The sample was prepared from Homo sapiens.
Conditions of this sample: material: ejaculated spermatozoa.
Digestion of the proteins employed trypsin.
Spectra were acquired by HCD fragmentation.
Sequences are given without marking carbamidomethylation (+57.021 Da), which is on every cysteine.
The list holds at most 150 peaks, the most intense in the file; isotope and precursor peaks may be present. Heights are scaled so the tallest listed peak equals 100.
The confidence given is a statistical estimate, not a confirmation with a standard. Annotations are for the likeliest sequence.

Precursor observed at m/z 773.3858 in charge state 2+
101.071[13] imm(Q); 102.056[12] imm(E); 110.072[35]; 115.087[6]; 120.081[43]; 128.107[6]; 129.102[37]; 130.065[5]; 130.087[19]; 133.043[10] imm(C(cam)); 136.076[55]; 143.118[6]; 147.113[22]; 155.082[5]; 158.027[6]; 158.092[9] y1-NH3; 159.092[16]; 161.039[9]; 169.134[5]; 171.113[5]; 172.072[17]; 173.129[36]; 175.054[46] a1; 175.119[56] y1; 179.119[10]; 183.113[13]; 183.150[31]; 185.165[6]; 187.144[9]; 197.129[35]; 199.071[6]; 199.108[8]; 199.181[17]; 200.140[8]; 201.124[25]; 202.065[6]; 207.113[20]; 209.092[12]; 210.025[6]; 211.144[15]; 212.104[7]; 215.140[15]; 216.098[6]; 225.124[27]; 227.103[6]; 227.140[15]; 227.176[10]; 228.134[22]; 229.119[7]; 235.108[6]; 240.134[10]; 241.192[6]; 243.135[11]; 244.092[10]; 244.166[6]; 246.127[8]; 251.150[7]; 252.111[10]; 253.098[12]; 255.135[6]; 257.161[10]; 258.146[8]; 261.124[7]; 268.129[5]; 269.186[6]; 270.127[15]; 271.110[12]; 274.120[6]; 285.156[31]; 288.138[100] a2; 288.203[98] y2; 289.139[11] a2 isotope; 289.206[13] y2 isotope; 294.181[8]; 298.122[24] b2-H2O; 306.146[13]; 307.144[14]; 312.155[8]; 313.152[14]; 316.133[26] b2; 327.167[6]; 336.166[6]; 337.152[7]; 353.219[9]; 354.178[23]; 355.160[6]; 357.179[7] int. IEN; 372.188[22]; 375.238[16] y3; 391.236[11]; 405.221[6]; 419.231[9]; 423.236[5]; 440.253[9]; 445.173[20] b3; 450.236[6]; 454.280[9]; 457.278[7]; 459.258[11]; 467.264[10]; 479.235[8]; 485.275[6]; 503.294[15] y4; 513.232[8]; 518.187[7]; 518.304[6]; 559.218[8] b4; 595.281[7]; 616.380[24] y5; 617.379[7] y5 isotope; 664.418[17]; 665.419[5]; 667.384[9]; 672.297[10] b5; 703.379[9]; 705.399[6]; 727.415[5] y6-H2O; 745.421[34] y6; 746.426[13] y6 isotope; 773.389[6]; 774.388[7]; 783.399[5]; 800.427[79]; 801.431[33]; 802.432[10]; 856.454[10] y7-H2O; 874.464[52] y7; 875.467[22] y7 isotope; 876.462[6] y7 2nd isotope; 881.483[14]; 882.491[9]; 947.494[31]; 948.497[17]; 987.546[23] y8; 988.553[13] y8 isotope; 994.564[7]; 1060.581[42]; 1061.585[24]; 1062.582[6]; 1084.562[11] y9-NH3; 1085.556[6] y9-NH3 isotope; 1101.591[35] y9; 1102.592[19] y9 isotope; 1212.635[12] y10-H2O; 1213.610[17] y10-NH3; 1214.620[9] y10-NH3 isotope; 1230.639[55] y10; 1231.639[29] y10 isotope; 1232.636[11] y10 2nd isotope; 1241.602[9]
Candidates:
1. [Acetyl]-CIENLEELQSLR, 99%
Modified residues: acetylation on the N-terminus; Molecular formula: C64H108N18O24S; Calculated mass: 1544.7505 Da; Protein: Protein phosphatase 1 regulatory subunit 7 (PPP1R7, Q15435); Location: 112-123; Species: Homo sapiens